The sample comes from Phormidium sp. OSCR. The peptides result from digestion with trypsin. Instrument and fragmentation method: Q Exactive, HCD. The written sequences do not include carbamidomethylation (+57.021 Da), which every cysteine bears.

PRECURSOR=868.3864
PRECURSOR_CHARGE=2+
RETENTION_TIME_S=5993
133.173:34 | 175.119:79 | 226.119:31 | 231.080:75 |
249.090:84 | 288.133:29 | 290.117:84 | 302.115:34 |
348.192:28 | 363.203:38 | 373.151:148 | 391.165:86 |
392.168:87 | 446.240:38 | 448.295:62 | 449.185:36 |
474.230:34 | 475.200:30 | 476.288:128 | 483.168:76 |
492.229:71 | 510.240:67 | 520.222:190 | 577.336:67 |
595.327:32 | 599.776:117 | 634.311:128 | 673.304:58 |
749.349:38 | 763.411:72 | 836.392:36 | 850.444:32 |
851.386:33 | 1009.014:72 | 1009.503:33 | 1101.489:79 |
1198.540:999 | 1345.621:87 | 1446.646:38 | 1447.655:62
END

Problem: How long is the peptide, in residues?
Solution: 15 residues in total.

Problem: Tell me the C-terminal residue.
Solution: R = arginine.

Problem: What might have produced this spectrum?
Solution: AAM[Oxidation]TFPGGTHDCWIR
ID confidence: high
Other possibilities: nothing close

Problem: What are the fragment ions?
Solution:
175.119  y1
226.119  b3-CH4SO
231.080  int(M[Oxidation]T-H2O)
249.090  int(M[Oxidation]T)
290.117  b3
373.151  b4-H2O
391.165  b4
520.222  b5-H2O
599.776  y10++
634.311  y4
673.304  y11++
749.349  y5
836.392  parent-CH4SO++
1101.489  y9
1198.540  y10
1345.621  y11
1446.646  y12
1447.655  y12 M+1